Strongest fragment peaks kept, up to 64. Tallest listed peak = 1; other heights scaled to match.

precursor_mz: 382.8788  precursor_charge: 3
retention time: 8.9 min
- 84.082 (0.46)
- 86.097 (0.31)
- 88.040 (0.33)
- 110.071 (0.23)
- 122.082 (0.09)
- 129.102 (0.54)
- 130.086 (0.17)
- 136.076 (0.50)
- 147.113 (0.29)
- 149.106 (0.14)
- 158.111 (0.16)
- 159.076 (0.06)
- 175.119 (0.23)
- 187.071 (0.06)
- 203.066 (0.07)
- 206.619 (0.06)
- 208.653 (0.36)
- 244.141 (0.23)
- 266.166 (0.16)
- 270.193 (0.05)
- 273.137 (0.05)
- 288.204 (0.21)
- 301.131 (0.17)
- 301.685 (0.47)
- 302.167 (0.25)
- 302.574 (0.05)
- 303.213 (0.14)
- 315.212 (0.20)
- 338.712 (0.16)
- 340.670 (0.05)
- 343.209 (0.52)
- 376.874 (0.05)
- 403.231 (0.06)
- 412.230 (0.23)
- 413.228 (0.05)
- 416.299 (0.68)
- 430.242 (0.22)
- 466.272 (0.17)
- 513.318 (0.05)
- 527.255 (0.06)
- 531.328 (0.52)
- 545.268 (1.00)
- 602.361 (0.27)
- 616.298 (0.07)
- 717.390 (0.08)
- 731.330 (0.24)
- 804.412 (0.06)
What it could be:
* RSVSDADIRK (0.99)
PTMs: none
Theoretical neutral mass: 1145.6153 Da
Intensity explained: 76%
Backbone bonds with an ion: 8 of 9
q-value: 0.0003
Order taken from the database: R1-S2
Peak annotations:
- 84.082 (0.46) (K-NH3 immonium)
- 86.097 (0.31) (L/I immonium)
- 88.040 (0.33) (D immonium)
- 110.071 (0.23) (none)
- 122.082 (0.09) (none)
- 129.102 (0.54) (y1-H2O)
- 130.086 (0.17) (y1-NH3)
- 136.076 (0.50) (none)
- 147.113 (0.29) (y1)
- 149.106 (0.14) (none)
- 158.111 (0.16) (none)
- 159.076 (0.06) (internal DA-CO)
- 175.119 (0.23) (none)
- 187.071 (0.06) (internal DA)
- 203.066 (0.07) (internal SD)
- 206.619 (0.06) (b4-H2O(2+))
- 208.653 (0.36) (y3(2+))
- 244.141 (0.23) (b2)
- 266.166 (0.16) (y4(2+))
- 270.193 (0.05) (internal IR)
- 273.137 (0.05) (b5(2+))
- 288.204 (0.21) (none)
- 301.131 (0.17) (none)
- 301.685 (0.47) (y5(2+))
- 302.167 (0.25) (none)
- 302.574 (0.05) (none)
- 303.213 (0.14) (y2)
- 315.212 (0.20) (a3)
- 338.712 (0.16) (none)
- 340.670 (0.05) (none)
- 343.209 (0.52) (b3)
- 376.874 (0.05) (p-H2O(3+))
- 403.231 (0.06) (none)
- 412.230 (0.23) (b4-H2O)
- 413.228 (0.05) (none)
- 416.299 (0.68) (y3)
- 430.242 (0.22) (b4)
- 466.272 (0.17) (none)
- 513.318 (0.05) (y4-H2O)
- 527.255 (0.06) (b5-H2O)
- 531.328 (0.52) (y4)
- 545.268 (1.00) (b5)
- 602.361 (0.27) (y5)
- 616.298 (0.07) (b6)
- 717.390 (0.08) (y6)
- 731.330 (0.24) (b7)
- 804.412 (0.06) (y7)

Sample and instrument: Conditions of this sample: organism: Frankia alni; strain: ACN14a. Enzyme: trypsin. Instrument = Q Exactive HF.